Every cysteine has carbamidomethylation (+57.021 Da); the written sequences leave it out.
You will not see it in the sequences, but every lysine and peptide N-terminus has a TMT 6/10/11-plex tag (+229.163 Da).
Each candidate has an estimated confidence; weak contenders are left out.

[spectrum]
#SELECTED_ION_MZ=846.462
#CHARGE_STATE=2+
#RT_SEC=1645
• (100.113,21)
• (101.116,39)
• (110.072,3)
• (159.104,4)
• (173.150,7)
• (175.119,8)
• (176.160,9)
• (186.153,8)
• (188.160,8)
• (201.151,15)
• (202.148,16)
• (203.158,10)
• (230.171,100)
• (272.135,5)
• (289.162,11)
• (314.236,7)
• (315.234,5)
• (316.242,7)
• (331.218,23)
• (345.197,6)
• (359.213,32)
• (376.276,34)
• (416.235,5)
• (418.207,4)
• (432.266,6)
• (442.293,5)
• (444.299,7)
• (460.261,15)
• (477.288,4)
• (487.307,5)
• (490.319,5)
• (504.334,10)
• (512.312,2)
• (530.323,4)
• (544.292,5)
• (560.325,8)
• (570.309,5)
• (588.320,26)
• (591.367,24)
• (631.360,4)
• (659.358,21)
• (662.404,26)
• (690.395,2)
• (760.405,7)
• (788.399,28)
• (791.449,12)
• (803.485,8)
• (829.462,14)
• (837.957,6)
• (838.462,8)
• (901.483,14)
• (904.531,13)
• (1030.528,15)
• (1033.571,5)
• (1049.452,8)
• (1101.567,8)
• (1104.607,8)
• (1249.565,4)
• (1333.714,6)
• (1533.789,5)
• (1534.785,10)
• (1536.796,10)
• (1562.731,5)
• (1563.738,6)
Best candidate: ETQAELEASQK
Assignment confidence: 0.99
Calculated mass: 1690.9143 Da
Matched intensity: 61%
Bonds covered: 10 of 10
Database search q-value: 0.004
Protein match: Myosin-4 (Myh4, Q5SX39)
Protein positions: 1466-1476
Observed mass: 1690.909 Da
Cleavage: one end was not made by the enzyme
Stretches of unproven order: none
Assignments:
- cleaved tag, 230.171
- a1, 331.218
- b1, 359.213
- y1, 376.276
- a2, 432.266
- b2, 460.261
- y2-NH3, 487.307
- y2, 504.334
- y8-NH3 2+, 544.292
- a3, 560.325
- b3-H2O, 570.309
- b3, 588.320
- y3, 591.367
- a4, 631.360
- b4, 659.358
- y4, 662.404
- a5, 760.405
- b5, 788.399
- y5, 791.449
- precursor-NH3 2+, 837.957
- precursor-NH3 2+ iso1, 838.462
- b6, 901.483
- y6, 904.531
- b7, 1030.528
- y7, 1033.571
- b8, 1101.567
- y8, 1104.607
- y10, 1333.714

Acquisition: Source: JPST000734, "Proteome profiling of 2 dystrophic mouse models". Species of origin: Mus musculus. enzyme=trypsin. Which instrument and fragmentation? Q Exactive and HCD.